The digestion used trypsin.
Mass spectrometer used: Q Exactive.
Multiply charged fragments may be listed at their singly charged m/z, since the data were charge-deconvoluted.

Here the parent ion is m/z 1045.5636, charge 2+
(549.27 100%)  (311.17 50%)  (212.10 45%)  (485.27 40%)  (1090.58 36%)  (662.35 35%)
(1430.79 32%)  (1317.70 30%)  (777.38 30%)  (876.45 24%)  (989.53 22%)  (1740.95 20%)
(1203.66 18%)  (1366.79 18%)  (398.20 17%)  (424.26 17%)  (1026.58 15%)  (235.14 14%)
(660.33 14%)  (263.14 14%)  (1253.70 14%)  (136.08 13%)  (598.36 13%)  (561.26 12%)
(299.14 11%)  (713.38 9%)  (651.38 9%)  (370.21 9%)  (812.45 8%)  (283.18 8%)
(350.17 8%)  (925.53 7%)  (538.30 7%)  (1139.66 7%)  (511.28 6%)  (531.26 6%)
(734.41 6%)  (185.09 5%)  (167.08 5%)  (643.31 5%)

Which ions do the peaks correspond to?
136.08 imm. Y; 167.08 SP-H2O internal; 185.09 SP internal; 212.10 PN internal; 235.14 a2; 263.14 b2; 299.14 SPN internal; 311.17 PNV internal; 350.17 b3; 398.20 SPNV internal; 424.26 PNVL internal; 485.27 y5-CH4SO; 531.26 y5-H2O; 538.30 PNVLN internal; 549.27 y5; 561.26 b5; 598.36 y6-CH4SO; 643.31 b6-NH3; 651.38 PNVLNL internal; 660.33 b6; 662.35 y6; 713.38 y7-CH4SO; 777.38 y7; 812.45 y8-CH4SO; 876.45 y8; 925.53 y9-CH4SO; 989.53 y9; 1026.58 y10-CH4SO; 1090.58 y10; 1139.66 y11-CH4SO; 1203.66 y11; 1253.70 y12-CH4SO; 1317.70 y12; 1366.79 y13-CH4SO; 1430.79 y13; 1740.95 y16

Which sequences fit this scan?
VYSPNVLNLTLVDLPGM[Oxidation]TK
Match probability: 0.98

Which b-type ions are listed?
b2, b3, b5 and b6.